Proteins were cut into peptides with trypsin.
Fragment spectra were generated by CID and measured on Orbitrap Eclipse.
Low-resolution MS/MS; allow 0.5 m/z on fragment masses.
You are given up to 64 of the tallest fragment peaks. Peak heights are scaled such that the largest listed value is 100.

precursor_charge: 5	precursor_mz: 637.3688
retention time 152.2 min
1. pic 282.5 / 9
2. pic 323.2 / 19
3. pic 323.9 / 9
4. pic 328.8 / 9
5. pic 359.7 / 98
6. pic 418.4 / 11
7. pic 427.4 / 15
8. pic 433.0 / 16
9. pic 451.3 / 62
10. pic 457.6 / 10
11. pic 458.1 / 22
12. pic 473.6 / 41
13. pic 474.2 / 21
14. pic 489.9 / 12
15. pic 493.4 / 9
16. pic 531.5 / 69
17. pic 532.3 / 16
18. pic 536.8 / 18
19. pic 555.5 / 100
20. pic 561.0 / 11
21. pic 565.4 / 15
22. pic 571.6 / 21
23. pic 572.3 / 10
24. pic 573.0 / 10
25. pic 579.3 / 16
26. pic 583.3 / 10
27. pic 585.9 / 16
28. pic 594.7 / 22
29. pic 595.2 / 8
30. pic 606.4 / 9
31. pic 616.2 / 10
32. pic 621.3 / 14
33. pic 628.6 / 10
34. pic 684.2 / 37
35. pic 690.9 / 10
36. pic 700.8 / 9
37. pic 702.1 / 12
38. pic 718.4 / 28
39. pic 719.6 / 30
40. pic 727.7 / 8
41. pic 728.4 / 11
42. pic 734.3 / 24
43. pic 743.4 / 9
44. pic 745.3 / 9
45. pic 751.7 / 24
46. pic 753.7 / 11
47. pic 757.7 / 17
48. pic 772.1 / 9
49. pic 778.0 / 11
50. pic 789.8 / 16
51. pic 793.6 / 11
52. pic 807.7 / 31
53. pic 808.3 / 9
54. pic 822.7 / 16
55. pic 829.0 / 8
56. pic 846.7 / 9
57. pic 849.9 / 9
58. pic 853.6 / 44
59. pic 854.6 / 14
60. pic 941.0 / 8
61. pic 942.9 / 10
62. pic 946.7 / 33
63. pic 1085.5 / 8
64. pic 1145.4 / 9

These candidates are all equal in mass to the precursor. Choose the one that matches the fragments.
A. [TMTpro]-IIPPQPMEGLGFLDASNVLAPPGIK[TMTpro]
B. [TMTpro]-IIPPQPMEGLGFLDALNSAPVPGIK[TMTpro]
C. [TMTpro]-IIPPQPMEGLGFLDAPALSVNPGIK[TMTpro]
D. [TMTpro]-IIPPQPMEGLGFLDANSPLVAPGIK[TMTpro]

Choice B ([TMTpro]-IIPPQPMEGLGFLDALNSAPVPGIK[TMTpro]).

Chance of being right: 99%
Fragment annotation: 451.3 is y1 | 621.3 is y3 | 718.4 is y4 | 359.7 is y4++ | 743.4 is y12++ | 418.4 is b1 | 531.5 is b2 | 628.6 is b3 | 853.6 is b5 | 942.9 is b15++ | 532.3 is b2 iso1 | 854.6 is b5 iso1